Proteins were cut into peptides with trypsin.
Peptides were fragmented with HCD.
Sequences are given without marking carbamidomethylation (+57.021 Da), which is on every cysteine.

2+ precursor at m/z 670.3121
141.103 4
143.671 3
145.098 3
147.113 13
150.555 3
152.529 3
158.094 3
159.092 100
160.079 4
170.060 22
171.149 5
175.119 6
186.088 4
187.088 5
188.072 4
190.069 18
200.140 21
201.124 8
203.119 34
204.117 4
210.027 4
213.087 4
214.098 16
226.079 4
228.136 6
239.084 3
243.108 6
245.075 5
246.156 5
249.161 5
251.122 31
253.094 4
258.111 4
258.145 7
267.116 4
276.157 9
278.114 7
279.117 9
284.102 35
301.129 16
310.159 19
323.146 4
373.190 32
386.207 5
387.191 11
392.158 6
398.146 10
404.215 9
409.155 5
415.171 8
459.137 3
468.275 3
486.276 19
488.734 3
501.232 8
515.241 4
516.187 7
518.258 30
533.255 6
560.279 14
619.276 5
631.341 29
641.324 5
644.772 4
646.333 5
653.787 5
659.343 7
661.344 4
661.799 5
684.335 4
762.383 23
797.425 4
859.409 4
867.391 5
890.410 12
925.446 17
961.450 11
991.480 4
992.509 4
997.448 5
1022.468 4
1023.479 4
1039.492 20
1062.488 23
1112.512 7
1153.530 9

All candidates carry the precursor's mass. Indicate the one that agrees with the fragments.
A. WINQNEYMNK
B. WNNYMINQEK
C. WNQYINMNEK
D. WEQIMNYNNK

B; WNNYMINQEK.

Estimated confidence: almost certain, 99%
Fragment ions: {"y1 +K": 147.113, "y2 +E": 276.157, "y3 +Q": 404.215, "y4 +N": 518.258, "y5 +I": 631.341, "y6 +M": 762.383, "y7 +Y": 925.446, "y8 +N": 1039.492, "y9 +N": 1153.530, "b2 +WN": 301.129, "b3 +N": 415.171, "y2-H2O": 258.145, "y3-H2O": 386.207, "y3-NH3": 387.191, "y4-NH3": 501.232, "y8-NH3": 1022.468, "b2-NH3": 284.102, "b3-NH3": 398.146, "parent-NH3²⁺": 661.799, "int(IN-CO)": 200.140, "int(IN)": 228.136, "int(NQ)": 243.108, "int(QE)": 258.111, "int(NY)": 278.114, "int(NNY)": 392.158, "int(NYM)": 409.155, "immonium W": 159.092, "y8-NH3 13C": 1023.479}